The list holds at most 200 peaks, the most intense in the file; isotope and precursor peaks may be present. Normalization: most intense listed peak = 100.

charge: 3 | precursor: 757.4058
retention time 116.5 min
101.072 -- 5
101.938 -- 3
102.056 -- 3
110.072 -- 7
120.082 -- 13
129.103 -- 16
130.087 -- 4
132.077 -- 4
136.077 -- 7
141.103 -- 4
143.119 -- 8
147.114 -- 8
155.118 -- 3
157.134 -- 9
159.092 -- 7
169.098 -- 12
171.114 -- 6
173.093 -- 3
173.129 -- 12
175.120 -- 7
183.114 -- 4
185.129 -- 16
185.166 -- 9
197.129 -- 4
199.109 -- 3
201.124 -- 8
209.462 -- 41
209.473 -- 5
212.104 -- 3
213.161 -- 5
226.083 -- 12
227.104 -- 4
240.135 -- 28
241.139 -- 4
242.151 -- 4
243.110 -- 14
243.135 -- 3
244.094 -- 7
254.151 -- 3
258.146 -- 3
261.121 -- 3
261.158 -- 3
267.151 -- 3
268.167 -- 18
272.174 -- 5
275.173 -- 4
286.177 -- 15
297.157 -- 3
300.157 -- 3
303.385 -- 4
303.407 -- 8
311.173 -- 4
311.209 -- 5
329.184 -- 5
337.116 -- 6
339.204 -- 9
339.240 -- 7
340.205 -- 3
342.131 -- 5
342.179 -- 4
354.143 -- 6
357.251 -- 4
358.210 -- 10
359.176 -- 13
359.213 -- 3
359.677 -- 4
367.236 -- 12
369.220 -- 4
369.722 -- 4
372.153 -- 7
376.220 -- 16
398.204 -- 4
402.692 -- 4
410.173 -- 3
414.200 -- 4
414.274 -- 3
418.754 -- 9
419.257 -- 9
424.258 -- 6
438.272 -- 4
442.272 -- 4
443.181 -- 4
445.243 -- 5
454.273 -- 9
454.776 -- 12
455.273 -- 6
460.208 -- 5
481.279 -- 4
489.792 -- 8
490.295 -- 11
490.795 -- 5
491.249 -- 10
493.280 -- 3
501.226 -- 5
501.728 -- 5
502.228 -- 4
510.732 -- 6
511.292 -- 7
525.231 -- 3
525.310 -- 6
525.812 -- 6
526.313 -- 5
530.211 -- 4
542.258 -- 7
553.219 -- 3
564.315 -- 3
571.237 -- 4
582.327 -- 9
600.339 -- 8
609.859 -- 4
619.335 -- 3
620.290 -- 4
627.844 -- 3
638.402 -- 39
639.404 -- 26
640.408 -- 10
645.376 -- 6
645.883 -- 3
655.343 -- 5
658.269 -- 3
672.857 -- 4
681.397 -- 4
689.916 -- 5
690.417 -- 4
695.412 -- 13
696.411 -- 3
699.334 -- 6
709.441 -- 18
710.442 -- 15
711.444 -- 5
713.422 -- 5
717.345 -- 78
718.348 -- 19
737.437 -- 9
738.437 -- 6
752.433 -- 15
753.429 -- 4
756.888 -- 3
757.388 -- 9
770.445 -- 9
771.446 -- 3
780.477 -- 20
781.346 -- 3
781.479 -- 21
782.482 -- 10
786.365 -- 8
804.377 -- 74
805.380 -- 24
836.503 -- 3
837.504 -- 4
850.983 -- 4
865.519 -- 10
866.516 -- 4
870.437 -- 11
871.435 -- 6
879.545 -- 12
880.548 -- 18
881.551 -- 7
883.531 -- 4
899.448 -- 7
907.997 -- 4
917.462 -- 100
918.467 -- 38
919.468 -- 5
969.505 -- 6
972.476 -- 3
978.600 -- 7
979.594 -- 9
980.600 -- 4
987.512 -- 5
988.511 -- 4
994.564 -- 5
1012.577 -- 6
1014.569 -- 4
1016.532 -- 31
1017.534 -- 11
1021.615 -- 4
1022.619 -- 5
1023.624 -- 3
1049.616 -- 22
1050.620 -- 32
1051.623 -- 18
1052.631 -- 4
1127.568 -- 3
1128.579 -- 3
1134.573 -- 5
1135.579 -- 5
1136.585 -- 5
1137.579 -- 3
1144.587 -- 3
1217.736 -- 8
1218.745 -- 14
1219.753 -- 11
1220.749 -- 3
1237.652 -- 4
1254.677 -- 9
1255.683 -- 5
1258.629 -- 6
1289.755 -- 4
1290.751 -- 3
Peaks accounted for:
917.46 → y8
717.35 → y6
804.38 → y7
918.47 → y8 iso1
1016.53 → y9
805.38 → y7 iso1
718.35 → y6 iso1
268.17 → b3-18
376.22 → y3
129.10 → y1-18
185.13 → b2
752.43 → b9-18
286.18 → b3
243.11 → int(NQ)
359.18 → y6(2+)
695.41 → b8-18
367.24 → b4-18
226.08 → int(EN-18)
173.13 → int(TV-28)
1017.53 → y9 iso1
865.52 → b10-18
358.21 → y3-18
491.25 → y4
770.45 → b9
185.17 → int(VL-28)
582.33 → b7-18
1254.68 → b13
157.13 → a2
201.12 → int(TV)
143.12 → int(LG-28)
147.11 → y1
600.34 → b7
786.37 → y7-18
511.29 → b6-18
372.15 → int(ENQ)
899.45 → y8-18
244.09 → int(EN)
1012.58 → b11
699.33 → y6-18
354.14 → int(ENQ-18)
171.11 → int(LG)
424.26 → b5-18
1258.63 → y11
713.42 → b8
342.13 → int(PED)
213.16 → int(VL)
101.07 → Q immonium
1255.68 → b13 iso1
329.18 → int(ATVG)
919.47 → y8 iso2
994.56 → b11-18
130.09 → y1-17
620.29 → y5
883.53 → b10
442.27 → b5
342.18 → int(NQV)
1237.65 → b13-17
227.10 → int(PE)
183.11 → int(TV-18)
275.17 → y2
571.24 → int(PEDTQ)
359.68 → y6(2+) iso1
242.15 → int(ALG)
402.69 → y7(2+)
866.52 → b10-18 iso1
414.20 → int(GIEN)
443.18 → int(PEDT)
102.06 → E immonium
258.15 → y2-17
1128.58 → y10-17 iso1
173.09 → int(AT)
359.21 → y3-18 iso1
696.41 → b8-18 iso1
1127.57 → y10-17
300.16 → int(GIE)
771.45 → b9 iso1
1144.59 → y10
199.11 → int(PE-28)
243.14 → int(IE)
414.27 → a5
Top hit: LATVGSALGIENQVLSPEDTQK
Estimated confidence: firm, 99%
PTMs: none
Chemical formula: C97H164N26O36
Monoisotopic mass: 2269.1802 Da
Precursor error: +6.8 ppm
Share of listed intensity explained: 50%
Backbone bonds with an ion: 18 of 21
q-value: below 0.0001

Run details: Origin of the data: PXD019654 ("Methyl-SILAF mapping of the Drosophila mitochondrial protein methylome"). The biological material was derived from Drosophila melanogaster. The proteins were cleaved with trypsin. Precursors were fragmented using HCD.